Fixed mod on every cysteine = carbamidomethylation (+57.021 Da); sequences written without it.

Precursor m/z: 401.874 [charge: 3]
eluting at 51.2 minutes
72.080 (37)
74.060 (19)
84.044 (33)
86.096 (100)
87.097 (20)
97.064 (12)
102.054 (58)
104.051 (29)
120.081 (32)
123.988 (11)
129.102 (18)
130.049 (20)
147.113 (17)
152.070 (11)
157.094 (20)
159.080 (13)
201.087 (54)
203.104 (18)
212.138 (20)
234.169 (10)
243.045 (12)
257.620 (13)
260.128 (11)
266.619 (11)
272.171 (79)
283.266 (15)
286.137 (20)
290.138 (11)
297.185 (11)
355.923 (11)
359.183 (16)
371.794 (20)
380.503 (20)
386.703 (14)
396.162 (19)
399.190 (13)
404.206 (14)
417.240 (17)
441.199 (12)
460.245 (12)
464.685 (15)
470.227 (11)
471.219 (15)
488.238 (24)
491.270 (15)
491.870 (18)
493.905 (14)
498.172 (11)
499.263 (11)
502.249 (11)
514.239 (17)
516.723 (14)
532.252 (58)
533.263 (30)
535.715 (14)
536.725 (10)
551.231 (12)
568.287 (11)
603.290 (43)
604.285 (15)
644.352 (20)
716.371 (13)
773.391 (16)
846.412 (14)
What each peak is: 72.08 [imm V] | 74.06 [a1] | 84.04 [imm E-H2O] | 86.10 [imm L/I] | 102.05 [imm E] | 104.05 [imm M] | 203.10 [b2] | 260.13 [b3] | 272.17 [y2] | 286.14 [int GVE] | 470.23 [b5-H2O] | 488.24 [b5] | 514.24 [y4-H2O] | 532.25 [y4] | 603.29 [y5] | 716.37 [y6]
Possible peptides:
1. TTGVELAEMPR: confident
PTMs: none
Intensity explained: 43%
Backbone bonds with an ion: 6 of 10
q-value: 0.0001
Residues the ladder does not order: V4-E5, E8-M9, P10-R11

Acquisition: The biological material was derived from Haloferax mediterranei ATCC 33500. Sample details: strain: R-4 (ATCC 33500); material: membrane fraction (detergent micelles); genotype: wild type; treatment: anaerobic with 50 mM nitrate (denitrifying); time: 6 days anaerobic incubation; medium: 20% salt water with 0.5% yeast extract; extract: Triton X-100 solubilised membrane proteins; method: reversed-phase peptide LC, positive ESI QTOF, Auto MS/MS. Proteins were cut into peptides with trypsin. Fragment ions were generated by CID.